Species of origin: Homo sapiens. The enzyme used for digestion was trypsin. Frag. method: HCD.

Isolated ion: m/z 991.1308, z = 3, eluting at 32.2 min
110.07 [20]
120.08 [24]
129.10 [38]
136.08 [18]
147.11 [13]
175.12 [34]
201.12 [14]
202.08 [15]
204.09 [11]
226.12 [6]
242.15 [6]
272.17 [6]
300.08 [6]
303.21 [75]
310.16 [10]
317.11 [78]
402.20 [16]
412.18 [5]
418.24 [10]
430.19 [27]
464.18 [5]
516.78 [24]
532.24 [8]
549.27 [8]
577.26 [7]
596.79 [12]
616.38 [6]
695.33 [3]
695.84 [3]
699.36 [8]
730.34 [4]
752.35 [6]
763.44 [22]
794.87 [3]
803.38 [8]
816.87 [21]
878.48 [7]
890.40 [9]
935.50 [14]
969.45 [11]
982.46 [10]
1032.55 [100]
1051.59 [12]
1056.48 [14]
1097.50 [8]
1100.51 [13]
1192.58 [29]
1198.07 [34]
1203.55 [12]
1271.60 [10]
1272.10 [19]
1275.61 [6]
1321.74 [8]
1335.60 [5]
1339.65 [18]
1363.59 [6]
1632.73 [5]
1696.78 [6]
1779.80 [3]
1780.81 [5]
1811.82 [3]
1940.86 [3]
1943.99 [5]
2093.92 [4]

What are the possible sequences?
SNDLFPVHHLDNNEFC(+57.02)PGDFVVDKR
Assignment confidence: almost certain
Other possibilities: none in contention

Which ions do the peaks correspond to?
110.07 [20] [immonium H]
120.08 [24] [immonium F]
129.10 [38] [?]
136.08 [18] [?]
147.11 [13] [?]
175.12 [34] [y1]
201.12 [14] [?]
202.08 [15] [b2]
204.09 [11] [?]
226.12 [6] [?]
242.15 [6] [?]
272.17 [6] [?]
300.08 [6] [b3-NH3]
303.21 [75] [y2]
310.16 [10] [?]
317.11 [78] [b3]
402.20 [16] [a4]
412.18 [5] [b4-H2O]
418.24 [10] [y3]
430.19 [27] [b4]
464.18 [5] [?]
516.78 [24] [y9++]
532.24 [8] [?]
549.27 [8] [a5]
577.26 [7] [b5]
596.79 [12] [y10++]
616.38 [6] [y5]
695.33 [3] [b12++]
695.84 [3] [?]
699.36 [8] [internal PVHHLD]
730.34 [4] [?]
752.35 [6] [b13++]
763.44 [22] [y6]
794.87 [3] [?]
803.38 [8] [?]
816.87 [21] [b14++]
878.48 [7] [y7]
890.40 [9] [b15++]
935.50 [14] [y8]
969.45 [11] [?]
982.46 [10] [?]
1032.55 [100] [y9]
1051.59 [12] [?]
1056.48 [14] [?]
1097.50 [8] [?]
1100.51 [13] [?]
1192.58 [29] [y10]
1198.07 [34] [y20++]
1203.55 [12] [?]
1271.60 [10] [y21++]
1272.10 [19] [y21++ M+1]
1275.61 [6] [b11]
1321.74 [8] [?]
1335.60 [5] [?]
1339.65 [18] [y11]
1363.59 [6] [?]
1632.73 [5] [b14]
1696.78 [6] [y14]
1779.80 [3] [b15]
1780.81 [5] [b15 M+1]
1811.82 [3] [?]
1940.86 [3] [?]
1943.99 [5] [?]
2093.92 [4] [b18]

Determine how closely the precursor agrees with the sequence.
By calculation the m/z is 991.1312, which means an error of -0.4 ppm.